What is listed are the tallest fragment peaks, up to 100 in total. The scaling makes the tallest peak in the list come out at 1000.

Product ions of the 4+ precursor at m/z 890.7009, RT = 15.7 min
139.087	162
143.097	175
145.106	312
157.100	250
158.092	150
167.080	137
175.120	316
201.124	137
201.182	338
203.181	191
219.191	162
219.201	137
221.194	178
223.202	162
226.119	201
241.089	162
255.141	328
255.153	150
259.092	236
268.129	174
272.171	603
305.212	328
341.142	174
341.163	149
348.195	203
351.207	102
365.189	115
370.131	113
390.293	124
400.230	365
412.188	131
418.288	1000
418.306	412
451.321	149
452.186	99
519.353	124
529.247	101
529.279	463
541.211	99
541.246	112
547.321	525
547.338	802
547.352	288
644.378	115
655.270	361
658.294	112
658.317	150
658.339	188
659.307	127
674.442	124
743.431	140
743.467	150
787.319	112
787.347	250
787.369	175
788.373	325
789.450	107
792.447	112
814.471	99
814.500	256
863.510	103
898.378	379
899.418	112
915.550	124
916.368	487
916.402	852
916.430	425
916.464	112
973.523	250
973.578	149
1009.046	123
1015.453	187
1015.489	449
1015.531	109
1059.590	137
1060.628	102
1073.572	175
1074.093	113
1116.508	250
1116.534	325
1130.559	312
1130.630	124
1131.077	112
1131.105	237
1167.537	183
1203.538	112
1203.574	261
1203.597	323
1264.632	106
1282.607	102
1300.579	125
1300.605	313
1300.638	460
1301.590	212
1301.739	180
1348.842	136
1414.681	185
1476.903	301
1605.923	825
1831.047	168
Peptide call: [+304.2054]-LEPVATK[+304.2054]EEPQDAENPSTVEEEEQPR - firm
Explained intensity: 38%
Neutral mass: 3558.774 Da
Order not shown by the fragments: L1-E2, P3-V4, K7-E8, P10-Q11
Fragment annotation: y1+ at 175.120, y2+ at 272.171, y3+ at 400.230, y4+ at 529.279, y5+ at 658.317, y6+ at 787.369, y7+ at 916.402, y8+ at 1015.453, y9+ at 1116.508, y10+ at 1203.538, y11+ at 1300.605, b2+ at 547.338, b4+ at 743.467, b5+ at 814.500, b6+ at 915.550, b8+ at 1476.903, b9+ at 1605.923, b11+ at 1831.047, b12++ at 973.523, b13++ at 1009.046, b14++ at 1073.572, y1-NH3+ at 158.092, y2-NH3+ at 255.141, y7-H2O+ at 898.378, y11-H2O+ at 1282.607, b18-NH3++ at 1264.632, a2+ at 519.353, internal PQDAEN at 655.270, internal TK[+304.2054]EE at 792.447, tag ion at 305.212

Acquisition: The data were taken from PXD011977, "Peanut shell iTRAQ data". The sample comes from Arachis hypogaea. Sample details: run type: fraction series; material: shell; extract: high-pH reversed-phase peptide fraction; itraq channels: mixed treatment conditions. The sample was digested using trypsin. Run on TripleTOF 5600.